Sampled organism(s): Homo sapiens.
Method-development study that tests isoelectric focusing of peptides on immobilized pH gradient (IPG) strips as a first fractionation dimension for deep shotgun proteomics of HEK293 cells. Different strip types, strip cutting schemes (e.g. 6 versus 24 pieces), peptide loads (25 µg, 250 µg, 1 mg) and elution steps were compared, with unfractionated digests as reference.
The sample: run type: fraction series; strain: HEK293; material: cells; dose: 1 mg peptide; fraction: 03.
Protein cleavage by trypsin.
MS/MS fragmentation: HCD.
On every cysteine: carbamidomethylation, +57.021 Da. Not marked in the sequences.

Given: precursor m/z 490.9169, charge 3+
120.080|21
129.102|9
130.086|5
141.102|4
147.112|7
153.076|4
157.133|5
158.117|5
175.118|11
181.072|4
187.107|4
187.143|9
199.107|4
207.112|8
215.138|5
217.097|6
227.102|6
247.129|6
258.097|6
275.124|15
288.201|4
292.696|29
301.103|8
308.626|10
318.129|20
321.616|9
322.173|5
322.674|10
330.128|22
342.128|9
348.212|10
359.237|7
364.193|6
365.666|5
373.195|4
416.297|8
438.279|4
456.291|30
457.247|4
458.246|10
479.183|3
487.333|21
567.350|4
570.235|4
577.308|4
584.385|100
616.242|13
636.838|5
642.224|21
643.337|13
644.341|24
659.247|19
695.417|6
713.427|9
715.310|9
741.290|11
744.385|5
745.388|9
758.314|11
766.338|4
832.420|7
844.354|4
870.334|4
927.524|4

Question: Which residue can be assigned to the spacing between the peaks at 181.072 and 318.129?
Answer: Spacing 137.057 -> histidine (H), residue mass 137.059.

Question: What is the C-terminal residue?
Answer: Lysine [K].

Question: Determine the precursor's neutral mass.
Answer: 1469.729 Da [(m/z − 1.00728) × 3].

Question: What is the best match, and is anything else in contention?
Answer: [Carbamyl]-HHPEDVEPALRK
Est. probability: 99%

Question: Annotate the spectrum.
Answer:
147.112: y1
416.297: y3
487.333: y4
584.385: y5
292.696: y5++
713.427: y6
927.524: y8
577.308: y10++
181.072: b1
318.129: b2
659.247: b5
330.128: b5++
758.314: b6
129.102: y1-H2O
130.086: y1-NH3
695.417: y6-H2O
348.212: y6-H2O++
636.838: y11-H2O++
153.076: a1
199.107: internal PE-CO
227.102: internal PE
342.128: internal PED
438.279: internal PALR
479.183: internal HPED
570.235: internal PEDVE

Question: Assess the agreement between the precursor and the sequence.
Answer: m/z (calc) = 490.9198; error = -5.9 ppm.

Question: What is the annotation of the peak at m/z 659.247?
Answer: It is b5 at m/z 659.247: the first 5 residues (HHPED), charge 1+.